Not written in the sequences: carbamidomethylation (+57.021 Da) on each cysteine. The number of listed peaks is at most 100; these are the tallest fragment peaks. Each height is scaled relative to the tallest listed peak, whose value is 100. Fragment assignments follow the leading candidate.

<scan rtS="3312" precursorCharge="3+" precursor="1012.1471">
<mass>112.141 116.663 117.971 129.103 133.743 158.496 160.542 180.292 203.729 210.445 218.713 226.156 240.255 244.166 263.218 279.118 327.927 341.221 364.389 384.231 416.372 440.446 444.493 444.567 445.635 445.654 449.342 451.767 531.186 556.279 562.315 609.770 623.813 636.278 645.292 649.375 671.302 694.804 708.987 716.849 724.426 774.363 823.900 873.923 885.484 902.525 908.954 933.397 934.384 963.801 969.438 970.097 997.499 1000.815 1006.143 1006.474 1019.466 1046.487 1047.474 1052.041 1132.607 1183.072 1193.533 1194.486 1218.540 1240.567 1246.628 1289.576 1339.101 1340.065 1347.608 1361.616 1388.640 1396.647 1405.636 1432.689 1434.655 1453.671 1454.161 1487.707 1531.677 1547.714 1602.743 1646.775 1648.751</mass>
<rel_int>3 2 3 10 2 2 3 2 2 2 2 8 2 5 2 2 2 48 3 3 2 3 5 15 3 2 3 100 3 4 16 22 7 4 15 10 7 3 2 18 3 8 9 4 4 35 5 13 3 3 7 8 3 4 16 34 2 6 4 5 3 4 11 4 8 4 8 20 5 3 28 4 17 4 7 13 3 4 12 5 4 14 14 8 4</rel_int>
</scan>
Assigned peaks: y2 +PK (244.166) | y3 +P (341.221) | y6 +PPN (649.375) | y8 +PR (902.525) | y8++ (451.767) | y11 +NDD (1246.628) | y11++ (623.813) | y13 +GE (1432.689) | y13++ (716.849) | y14 +D (1547.714) | y14++ (774.363) | y15 +V (1646.775) | y15++ (823.900) | y17++ +AV (908.954) | y26++ (1361.616) | y28++ +PS (1453.671) | b2 +KP (226.156) | b4 +SA (384.231) | b6 +GD (556.279) | b7 +D (671.302) | b9 +FD (933.397) | b10 +L (1046.487) | b12 +GD (1218.540) | b12++ (609.770) | b13 +A (1289.576) | b13++ (645.292) | b14 +V (1388.640) | b15 +V (1487.707) | b16 +D (1602.743) | b23++ (1193.533) | b26++ +PPN (1347.608) | y1-H2O (129.103) | y27-NH3++ (1396.647) | b13-H2O++ (636.278) | b26-NH3++ (1339.101) | prec-H2O+++ (1006.143) | prec-NH3+++ (1006.474) | PRPPN internal (562.315) | y28++ iso1 (1454.161)
ID: KPSAGDDFDLGDAVVDGENDDPRPPNPPK - 99%
Precursor error: +8.0 ppm | Intensity explained: 78% | Species: Homo sapiens | Residues whose order the peaks leave open: G5-D6, F8-D9, G11-D12, G17-E18, N19-D21, P22-R23, P24-N26, P28-K29

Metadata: The sample was sourced from Homo sapiens. Protease used: trypsin. Fragmentation = HCD.